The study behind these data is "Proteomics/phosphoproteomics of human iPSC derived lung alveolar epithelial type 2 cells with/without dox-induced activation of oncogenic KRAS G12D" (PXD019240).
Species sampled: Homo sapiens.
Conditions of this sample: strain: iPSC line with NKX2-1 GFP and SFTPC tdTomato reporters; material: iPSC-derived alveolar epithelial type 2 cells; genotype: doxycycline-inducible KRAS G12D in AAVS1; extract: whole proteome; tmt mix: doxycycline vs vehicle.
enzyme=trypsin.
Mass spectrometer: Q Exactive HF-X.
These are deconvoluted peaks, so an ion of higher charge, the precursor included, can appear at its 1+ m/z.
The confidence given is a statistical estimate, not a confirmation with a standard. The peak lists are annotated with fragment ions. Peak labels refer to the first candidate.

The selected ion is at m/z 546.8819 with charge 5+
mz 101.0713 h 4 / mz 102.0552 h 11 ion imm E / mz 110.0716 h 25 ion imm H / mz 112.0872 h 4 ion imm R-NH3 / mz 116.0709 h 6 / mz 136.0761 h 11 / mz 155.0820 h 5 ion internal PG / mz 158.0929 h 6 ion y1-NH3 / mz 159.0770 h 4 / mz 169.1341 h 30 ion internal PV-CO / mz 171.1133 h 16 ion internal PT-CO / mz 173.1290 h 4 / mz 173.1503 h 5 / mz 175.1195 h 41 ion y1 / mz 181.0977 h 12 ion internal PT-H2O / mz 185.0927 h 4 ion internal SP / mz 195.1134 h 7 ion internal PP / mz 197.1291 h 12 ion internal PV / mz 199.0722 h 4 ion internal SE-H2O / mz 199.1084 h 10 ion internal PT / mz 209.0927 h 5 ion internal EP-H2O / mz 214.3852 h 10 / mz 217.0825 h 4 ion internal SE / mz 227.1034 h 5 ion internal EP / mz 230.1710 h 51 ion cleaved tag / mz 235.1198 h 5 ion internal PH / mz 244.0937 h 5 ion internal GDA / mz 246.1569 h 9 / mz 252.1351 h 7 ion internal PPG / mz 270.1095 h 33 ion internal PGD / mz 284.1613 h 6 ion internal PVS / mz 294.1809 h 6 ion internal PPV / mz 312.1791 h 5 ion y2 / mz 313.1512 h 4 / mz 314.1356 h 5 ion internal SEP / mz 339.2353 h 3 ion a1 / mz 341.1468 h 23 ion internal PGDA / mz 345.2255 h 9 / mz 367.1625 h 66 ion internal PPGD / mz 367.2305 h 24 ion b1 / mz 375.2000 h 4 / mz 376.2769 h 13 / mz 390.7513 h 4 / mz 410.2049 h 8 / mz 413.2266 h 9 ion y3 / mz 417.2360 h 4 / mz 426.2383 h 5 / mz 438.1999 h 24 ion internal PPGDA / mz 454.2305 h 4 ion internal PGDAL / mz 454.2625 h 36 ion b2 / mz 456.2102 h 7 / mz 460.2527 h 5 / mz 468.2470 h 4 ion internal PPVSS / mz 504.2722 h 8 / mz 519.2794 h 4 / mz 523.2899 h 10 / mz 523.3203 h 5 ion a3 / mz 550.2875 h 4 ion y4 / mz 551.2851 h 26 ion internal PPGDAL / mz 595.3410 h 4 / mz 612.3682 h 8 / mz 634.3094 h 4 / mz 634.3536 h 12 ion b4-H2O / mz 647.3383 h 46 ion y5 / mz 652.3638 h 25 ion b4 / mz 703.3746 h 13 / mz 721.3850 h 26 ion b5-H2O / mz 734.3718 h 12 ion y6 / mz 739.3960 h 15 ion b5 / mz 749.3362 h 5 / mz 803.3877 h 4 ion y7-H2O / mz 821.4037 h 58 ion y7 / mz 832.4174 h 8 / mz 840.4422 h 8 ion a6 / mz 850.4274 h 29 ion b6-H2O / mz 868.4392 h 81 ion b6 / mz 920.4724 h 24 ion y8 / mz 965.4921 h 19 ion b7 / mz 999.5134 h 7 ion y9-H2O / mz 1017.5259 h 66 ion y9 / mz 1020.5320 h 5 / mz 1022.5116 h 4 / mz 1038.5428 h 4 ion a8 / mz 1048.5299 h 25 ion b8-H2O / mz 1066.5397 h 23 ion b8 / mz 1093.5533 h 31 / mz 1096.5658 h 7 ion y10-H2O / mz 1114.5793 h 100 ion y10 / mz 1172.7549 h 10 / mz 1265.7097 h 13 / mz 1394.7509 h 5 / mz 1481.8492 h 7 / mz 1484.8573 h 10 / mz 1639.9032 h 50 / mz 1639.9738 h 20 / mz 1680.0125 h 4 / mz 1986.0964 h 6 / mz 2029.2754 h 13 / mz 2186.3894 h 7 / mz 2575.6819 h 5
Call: (+229.16)-HSPTSEPTPPGDALPPVSSPHTHR, probability 0.99
Elemental formula: C116[13C]4H185N34[15N]O38
Theoretical neutral mass: 2729.3724 Da
Error: +0.3 ppm
Matched intensity: 76%
Backbone bonds with an ion: 17 of 23
From protein: Epidermal growth factor receptor kinase substrate 8-like protein 2 (EPS8L2, Q9H6S3)
Species: Homo sapiens
Observed mass: 2729.373 Da